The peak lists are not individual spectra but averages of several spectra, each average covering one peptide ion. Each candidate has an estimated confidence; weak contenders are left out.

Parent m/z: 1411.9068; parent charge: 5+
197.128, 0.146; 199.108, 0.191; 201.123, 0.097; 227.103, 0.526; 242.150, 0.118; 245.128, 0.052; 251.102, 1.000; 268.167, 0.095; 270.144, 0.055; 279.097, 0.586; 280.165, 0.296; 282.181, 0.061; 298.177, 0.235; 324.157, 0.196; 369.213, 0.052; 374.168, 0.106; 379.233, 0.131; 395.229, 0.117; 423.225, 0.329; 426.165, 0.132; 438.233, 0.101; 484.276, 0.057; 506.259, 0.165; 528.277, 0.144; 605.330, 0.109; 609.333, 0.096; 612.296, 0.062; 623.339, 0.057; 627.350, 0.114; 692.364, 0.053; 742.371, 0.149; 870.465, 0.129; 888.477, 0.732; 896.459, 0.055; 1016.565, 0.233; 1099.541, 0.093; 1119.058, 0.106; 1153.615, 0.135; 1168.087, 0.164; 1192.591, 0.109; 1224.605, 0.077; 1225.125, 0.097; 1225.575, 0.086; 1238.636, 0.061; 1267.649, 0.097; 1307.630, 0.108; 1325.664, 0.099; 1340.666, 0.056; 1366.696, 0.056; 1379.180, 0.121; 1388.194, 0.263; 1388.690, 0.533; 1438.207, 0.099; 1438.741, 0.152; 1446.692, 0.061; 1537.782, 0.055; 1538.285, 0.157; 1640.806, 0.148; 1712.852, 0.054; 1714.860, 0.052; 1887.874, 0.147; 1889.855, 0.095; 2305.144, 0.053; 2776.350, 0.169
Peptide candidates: {"DYFPEPVTVSWNSGALTSGVHTFPAVLQSSGLYSLSSVVTVPSSSLGTQTYIC(cam)NVNHKPSNTKVDK": "60%"}
Peak identities: int. GAL at 242.150, a2 at 251.102, int. PAV at 268.167, b2 at 279.097, int. PVT-H2O at 280.165, int. PVT at 298.177, int. PEP at 324.157, int. FPE at 374.168, y11³⁺ at 423.225, b3 at 426.165, int. PVTVS at 484.276, int. QTYI at 506.259, int. PSNTK at 528.277, int. PEPVTV at 623.339, int. PSNTKV at 627.350, y8-H2O at 870.465, y8 at 888.477, y9 at 1016.565, y10 at 1153.615, y11 at 1267.649, y12 at 1366.696, y25-H2O²⁺ at 1379.180, y25²⁺ at 1388.194, y25²⁺ M+1 at 1388.690, y28²⁺ at 1537.782, y28²⁺ M+1 at 1538.285, y14 at 1640.806, b36-NH3²⁺ at 1889.855

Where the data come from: Peptides were fragmented with HCD.